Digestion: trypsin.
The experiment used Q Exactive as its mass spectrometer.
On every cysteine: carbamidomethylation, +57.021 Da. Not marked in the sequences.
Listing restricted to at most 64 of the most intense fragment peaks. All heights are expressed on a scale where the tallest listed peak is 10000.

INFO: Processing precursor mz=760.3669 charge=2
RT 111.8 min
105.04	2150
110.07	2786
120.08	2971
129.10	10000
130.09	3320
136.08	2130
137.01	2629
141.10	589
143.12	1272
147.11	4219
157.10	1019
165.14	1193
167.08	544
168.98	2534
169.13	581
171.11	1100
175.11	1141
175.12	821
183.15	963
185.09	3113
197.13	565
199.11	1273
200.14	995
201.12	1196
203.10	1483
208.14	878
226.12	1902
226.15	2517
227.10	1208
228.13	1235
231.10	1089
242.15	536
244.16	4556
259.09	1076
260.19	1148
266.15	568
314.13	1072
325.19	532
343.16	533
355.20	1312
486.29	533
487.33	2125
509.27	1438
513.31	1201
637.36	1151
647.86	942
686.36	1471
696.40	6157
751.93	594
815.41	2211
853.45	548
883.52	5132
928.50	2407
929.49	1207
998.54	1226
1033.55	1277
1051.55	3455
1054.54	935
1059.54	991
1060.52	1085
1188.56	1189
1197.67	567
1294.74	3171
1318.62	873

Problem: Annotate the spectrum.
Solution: y1-H2O (129.10), y1-NH3 (130.09), y1 (147.11), a2 (175.11), b2-H2O (185.09), b2 (203.10), y2-H2O (226.15), y2 (244.16), b3-H2O (314.13), y3-H2O (355.20), y4 (486.29), y6 (686.36), y7 (815.41), y8 (928.50), y9 (1059.54), y10 (1188.56)

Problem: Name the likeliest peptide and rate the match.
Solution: TTEEMLEAELEPK (high, 99%)

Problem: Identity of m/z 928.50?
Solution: m/z 928.50, ion y8, the last 8 residues (LEAELEPK), charge 1+.